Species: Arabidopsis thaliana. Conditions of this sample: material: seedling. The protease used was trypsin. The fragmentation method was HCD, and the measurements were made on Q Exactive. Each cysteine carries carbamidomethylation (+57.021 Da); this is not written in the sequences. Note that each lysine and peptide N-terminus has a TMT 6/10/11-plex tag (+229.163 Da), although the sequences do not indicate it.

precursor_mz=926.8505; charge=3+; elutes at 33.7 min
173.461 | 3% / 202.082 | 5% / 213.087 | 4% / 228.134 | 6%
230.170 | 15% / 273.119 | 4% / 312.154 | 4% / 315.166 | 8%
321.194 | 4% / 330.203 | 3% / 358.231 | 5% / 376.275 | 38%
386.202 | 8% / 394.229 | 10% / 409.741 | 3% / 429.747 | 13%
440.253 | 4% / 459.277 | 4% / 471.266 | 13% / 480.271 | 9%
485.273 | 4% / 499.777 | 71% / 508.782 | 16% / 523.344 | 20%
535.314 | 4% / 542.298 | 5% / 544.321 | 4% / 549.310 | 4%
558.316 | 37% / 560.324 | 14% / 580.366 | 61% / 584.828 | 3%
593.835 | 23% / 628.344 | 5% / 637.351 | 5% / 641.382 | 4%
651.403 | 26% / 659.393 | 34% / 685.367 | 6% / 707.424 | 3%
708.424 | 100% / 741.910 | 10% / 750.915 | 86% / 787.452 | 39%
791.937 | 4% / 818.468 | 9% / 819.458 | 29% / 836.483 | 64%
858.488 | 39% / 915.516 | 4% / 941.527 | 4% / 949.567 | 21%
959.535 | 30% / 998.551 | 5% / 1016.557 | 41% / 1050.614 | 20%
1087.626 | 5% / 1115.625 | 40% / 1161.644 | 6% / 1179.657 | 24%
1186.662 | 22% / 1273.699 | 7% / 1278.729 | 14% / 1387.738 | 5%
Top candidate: QTTVQATGVASNLVETIQGAGFK
Certainty: 99%
Mods: only the fixed ones
Chemical formula: C116[13C]8H206N30[15N]2O39
Precursor error: -1.2 ppm
Matched intensity: 67%
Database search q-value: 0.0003
Order not fixed by the main ion series: none
Fragment assignments: SN internal (202.082), VQ internal (228.134), tag ion (230.170), ASN internal (273.119), SNL internal (315.166), b1 (358.231), y1 (376.275), ASNL internal (386.202), b2 (459.277), y2 (523.344), b3 (560.324), y3 (580.366), b4-H2O (641.382), y4 (651.403), b4 (659.393), y5 (708.424), b5 (787.452), y6-NH3 (819.458), y6 (836.483), b6 (858.488), b7-H2O (941.527), y7 (949.567), b7 (959.535), b8-H2O (998.551), b8 (1016.557), y8 (1050.614), a9 (1087.626), b9 (1115.625), y9-H2O (1161.644), y9 (1179.657), b10 (1186.662), b11 (1273.699), y10 (1278.729), b12 (1387.738)